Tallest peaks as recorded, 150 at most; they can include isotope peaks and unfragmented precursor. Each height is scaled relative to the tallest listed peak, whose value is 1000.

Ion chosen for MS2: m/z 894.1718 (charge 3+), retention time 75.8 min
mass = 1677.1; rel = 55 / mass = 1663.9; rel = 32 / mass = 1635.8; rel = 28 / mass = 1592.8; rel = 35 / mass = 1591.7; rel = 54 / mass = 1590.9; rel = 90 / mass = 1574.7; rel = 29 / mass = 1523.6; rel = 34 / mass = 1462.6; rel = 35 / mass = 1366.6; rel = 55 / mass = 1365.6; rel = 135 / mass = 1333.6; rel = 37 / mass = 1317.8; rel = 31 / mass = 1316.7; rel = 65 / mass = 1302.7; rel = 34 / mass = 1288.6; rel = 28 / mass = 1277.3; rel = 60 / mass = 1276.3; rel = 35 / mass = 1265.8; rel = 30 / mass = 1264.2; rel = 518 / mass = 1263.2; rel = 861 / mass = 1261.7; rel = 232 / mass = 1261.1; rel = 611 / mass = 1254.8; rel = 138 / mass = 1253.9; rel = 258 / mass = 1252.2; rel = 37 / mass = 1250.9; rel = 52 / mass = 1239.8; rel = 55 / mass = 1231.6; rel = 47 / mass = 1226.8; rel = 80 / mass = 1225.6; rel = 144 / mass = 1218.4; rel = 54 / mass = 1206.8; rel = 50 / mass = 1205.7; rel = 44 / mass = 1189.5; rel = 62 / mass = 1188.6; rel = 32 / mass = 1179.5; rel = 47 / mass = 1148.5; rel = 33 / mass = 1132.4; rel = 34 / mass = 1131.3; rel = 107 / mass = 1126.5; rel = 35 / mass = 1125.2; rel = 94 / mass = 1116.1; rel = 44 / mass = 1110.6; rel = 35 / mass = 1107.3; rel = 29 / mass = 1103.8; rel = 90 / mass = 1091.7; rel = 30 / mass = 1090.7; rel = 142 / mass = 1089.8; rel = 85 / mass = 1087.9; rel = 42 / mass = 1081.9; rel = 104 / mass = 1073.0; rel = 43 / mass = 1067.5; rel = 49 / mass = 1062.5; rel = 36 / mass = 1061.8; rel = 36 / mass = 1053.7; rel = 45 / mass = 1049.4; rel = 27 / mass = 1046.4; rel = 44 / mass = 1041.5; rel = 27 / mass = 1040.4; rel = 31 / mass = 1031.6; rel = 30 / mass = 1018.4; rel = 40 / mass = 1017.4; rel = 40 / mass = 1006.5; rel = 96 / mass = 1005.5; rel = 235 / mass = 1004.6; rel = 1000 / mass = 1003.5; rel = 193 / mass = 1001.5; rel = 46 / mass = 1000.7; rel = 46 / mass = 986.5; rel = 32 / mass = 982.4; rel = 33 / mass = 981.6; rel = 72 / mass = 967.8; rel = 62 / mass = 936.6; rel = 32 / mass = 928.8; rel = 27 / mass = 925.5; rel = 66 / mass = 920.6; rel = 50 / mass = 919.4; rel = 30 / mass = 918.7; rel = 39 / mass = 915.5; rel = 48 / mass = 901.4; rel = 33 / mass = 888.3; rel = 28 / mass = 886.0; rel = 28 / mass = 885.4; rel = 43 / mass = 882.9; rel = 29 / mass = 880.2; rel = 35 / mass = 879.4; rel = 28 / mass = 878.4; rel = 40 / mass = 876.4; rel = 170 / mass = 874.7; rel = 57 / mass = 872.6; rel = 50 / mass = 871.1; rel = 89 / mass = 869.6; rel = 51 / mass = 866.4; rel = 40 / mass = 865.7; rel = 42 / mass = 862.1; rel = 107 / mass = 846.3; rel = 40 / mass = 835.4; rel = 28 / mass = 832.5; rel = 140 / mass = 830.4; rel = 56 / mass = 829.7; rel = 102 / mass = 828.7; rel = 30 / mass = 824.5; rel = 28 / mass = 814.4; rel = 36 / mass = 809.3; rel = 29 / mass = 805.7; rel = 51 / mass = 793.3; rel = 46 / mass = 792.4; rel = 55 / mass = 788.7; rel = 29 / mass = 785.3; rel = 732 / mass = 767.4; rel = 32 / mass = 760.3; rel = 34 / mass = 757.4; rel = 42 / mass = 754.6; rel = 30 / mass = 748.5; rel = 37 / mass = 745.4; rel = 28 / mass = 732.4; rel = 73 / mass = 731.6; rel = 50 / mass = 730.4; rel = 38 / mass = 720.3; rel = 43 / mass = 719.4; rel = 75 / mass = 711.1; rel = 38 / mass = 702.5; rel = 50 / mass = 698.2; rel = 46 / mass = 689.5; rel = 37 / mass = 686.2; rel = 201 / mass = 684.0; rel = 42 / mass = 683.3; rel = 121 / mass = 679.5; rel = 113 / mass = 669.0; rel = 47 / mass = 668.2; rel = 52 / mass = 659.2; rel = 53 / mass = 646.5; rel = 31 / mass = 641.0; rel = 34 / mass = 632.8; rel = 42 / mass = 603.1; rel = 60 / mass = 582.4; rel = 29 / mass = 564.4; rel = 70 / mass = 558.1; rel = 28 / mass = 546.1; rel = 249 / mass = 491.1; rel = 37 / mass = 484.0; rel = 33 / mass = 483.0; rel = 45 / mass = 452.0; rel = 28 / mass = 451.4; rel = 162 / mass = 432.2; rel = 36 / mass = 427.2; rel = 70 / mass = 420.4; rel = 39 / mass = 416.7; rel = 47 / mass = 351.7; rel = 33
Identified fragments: 420.4 (b1), 432.2 (y3), 546.1 (y6 2+), 719.4 (b4), 720.3 (b4 isotope), 832.5 (b5), 1081.9 (y16 2+), 1089.8 (b8), 1090.7 (y6), 1091.7 (y6 isotope), 1125.2 (b15 2+), 1131.3 (y17 2+), 1205.7 (y7), 1253.9 (b17 2+), 1590.9 (b12), 1591.7 (b12 isotope)
Peptide call: [TMTpro]-DVTVLSVAEEQDLLK[TMTpro]QER (99%)
Theoretical neutral mass: 2679.4940 Da; Backbone bonds with an ion: 9 of 17; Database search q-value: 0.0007

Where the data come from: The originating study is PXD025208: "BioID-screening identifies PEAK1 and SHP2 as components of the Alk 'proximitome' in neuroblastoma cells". In terms of species, the sample is from Homo sapiens. Sample conditions: strain: neuroblastoma cell line expressing inducible ALK-BirA*; material: cells; extract: streptavidin pull-down of biotinylated proteins. The enzyme used for digestion was trypsin. Acquired on Orbitrap Fusion Lumos with CID. MS2 resolution: low (0.5 m/z tolerance).